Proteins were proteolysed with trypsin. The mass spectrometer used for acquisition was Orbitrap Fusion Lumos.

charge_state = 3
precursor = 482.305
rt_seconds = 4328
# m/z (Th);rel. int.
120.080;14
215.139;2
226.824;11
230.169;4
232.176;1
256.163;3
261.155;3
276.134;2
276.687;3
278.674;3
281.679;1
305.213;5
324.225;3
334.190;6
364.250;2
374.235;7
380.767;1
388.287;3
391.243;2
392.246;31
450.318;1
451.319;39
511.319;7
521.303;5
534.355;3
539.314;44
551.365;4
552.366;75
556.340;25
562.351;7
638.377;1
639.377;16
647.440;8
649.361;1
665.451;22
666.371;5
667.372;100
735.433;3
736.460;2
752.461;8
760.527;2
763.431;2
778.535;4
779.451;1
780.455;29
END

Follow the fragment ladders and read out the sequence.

At charge 3+, a precursor m/z of 482.305 gives a neutral mass of 1443.893 Da.

y series from the C-terminal end, starting value H2O + H+ (19.018):
y1 451.319: +432.301 = K(+304.21)
y2 552.366: +101.047 = T
y3 665.451: +113.085 = L/I
y4 778.535: +113.084 = L/I
From: last y ion; to: whole peptide (MH+); difference: 666.37 = residues left unassigned

b-ion series, N-terminus onward, starting at 1.007 (a proton):
b1 392.246: +391.239 = S with the terminal +304.21
b2 539.314: +147.068 = F
b3 667.372: +128.058 = Q
b4 780.455: +113.083 = L/I
From the final b ion to the full peptide (MH+, water subtracted): 646.43 = residues left unassigned

Spectrum assigned to [TMTpro]-SFQILTK[TMTpro] (calc. 1443.895 Da). Note that the steps do not separate L from I.

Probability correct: 99%
Annotation: immonium F (120.080), int(LT) (215.139), int(FQ) (276.134), y2(2+) (276.687), intact tag (305.213), y3-H2O(2+) (324.225), a1 (364.250), y4-H2O(2+) (380.767), b1 (392.246), y1 (451.319), a2 (511.319), b2-H2O (521.303), y2-H2O (534.355), b2 (539.314), y2 (552.366), a3 (639.377), y3-H2O (647.440), b3-H2O (649.361), y3 (665.451), b3 (667.372), a4 (752.461), y4-H2O (760.527), b4-NH3 (763.431), y4 (778.535), b4 (780.455)